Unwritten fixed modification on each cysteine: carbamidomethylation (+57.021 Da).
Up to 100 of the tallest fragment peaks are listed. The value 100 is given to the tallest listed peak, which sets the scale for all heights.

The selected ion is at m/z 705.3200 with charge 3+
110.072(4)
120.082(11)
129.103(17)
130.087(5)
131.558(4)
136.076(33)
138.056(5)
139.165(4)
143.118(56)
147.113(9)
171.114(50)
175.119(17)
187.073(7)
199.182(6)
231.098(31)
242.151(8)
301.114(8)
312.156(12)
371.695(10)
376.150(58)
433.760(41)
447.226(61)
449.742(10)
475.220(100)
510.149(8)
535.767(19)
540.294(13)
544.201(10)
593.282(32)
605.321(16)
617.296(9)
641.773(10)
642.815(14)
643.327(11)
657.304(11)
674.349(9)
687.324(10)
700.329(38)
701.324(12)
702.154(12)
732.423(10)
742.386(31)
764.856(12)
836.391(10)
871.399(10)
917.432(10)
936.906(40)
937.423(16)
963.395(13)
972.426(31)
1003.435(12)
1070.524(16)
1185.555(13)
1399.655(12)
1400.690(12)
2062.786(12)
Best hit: AVADN(+0.98)NEDVDGDGVHEITSR (0.50); AVADNN(+0.98)EDVDGDGVHEITSR (0.40); AVADNNEDVDGDGVHEITSR picked at isotope +1 (0.10)
Labelled peaks (best match): 110.072 [imm(H)], 143.118 [a2], 171.114 [b2], 175.119 [y1], 187.073 [AD internal], 242.151 [b3], 371.695 [y6++], 449.742 [y8++], 535.767 [y10++], 593.282 [y11++], 605.321 [y5], 642.815 [y12++], 700.329 [y13++], 742.386 [y6], 764.856 [y14++], 936.906 [y17++], 972.426 [y18++], 1070.524 [y10], 1185.555 [y11], 1399.655 [y13]

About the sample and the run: The sample under study is from Homo sapiens. Protease: trypsin. The data were collected using HCD fragmentation.